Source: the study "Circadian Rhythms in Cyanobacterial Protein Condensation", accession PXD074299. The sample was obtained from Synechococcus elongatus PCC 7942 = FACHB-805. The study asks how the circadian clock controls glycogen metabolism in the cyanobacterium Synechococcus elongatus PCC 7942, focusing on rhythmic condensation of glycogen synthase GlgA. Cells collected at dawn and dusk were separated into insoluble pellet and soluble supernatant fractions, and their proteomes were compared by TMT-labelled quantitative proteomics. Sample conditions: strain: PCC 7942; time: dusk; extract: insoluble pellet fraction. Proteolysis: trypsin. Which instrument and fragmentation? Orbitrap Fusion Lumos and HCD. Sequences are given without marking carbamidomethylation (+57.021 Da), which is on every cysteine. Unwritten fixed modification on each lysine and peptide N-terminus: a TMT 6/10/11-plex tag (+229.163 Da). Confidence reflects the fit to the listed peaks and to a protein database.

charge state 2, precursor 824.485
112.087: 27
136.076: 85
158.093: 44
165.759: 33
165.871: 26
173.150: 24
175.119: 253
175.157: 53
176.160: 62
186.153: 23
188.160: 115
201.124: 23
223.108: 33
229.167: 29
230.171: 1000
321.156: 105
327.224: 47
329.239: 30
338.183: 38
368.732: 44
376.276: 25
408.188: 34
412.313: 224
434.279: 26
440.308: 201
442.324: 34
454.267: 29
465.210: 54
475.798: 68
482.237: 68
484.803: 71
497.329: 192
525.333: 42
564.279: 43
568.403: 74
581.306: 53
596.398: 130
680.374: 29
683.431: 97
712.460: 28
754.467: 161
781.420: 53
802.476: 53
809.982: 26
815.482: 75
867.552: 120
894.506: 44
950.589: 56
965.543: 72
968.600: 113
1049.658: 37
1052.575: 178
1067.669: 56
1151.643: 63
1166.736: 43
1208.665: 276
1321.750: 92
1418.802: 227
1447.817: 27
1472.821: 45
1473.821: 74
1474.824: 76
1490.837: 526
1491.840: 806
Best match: PIGVSAITVVGSYR (99%)
Modified residues: only the fixed ones | Monoisotopic mass: 1646.9558 Da | Bonds covered: 12 of 13 | Organism: Synechococcus elongatus
Fragment annotation:
112.087	immonium R-NH3
136.076	immonium Y
158.093	y1-NH3
175.119	y1
201.124	TV internal
230.171	cleaved tag
321.156	y2-NH3
327.224	b1
338.183	y2
408.188	y3-NH3
412.313	a2
440.308	b2
465.210	y4-NH3
482.237	y4
497.329	b3
564.279	y5-NH3
568.403	a4
581.306	y5
596.398	b4
680.374	y6
683.431	b5
754.467	b6
781.420	y7
815.482	parent-H2O^2
867.552	b7
894.506	y8
950.589	b8-H2O
965.543	y9
968.600	b8
1049.658	b9-H2O
1052.575	y10
1067.669	b9
1151.643	y11
1166.736	b10
1208.665	y12
1321.750	y13